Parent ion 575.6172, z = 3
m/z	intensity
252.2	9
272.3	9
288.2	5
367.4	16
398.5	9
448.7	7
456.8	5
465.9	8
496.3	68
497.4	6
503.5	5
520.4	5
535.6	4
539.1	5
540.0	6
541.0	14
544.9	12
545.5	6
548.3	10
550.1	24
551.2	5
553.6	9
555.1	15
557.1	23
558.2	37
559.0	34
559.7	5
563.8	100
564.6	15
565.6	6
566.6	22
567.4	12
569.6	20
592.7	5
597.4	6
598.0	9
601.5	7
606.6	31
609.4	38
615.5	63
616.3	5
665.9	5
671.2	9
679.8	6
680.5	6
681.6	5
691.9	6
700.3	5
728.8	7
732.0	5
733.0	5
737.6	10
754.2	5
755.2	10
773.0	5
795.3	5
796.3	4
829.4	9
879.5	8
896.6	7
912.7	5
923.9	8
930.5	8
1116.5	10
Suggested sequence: DTFNHLTTWLEDAR[Label:13C(6)]
Match confidence: almost certain, 99%
Mods: a heavy SILAC label on R14
Calculated mass: 1723.8261 Da
Mass error: +2.1 ppm
Intensity explained: 41%
Source protein: Ras-related protein Rab-2A (Rab2a, P53994)
Organism: Mus musculus
Order not shown by the fragments: D1-T2, F3-T7
Peak identities:
mz,ion
252.2,y2
367.4,y3
398.5,y6++
465.9,b8++
496.3,y4
497.4,y4 isotope
550.1,b9-H2O++
597.4,b5-H2O
606.6,b10-H2O++
609.4,y5
615.5,b10++
679.8,b11++
737.6,b12++
755.2,y12++
773.0,b13++
795.3,y6
829.4,b7
896.6,y7
930.5,b8
1116.5,b9

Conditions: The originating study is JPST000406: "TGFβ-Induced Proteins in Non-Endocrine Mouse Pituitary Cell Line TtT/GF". The sample comes from Mus musculus. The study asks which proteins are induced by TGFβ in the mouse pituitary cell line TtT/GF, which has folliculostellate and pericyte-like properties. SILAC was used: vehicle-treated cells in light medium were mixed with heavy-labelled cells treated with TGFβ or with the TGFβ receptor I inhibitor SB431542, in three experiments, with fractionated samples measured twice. The sample: strain: TtT/GF; material: cultured cells; silac mix: vehicle (light) and TGFβ (heavy); fraction: fraction 4. Protease used: trypsin. Instrument used: LTQ Orbitrap. Fragment tolerance: 0.5 m/z.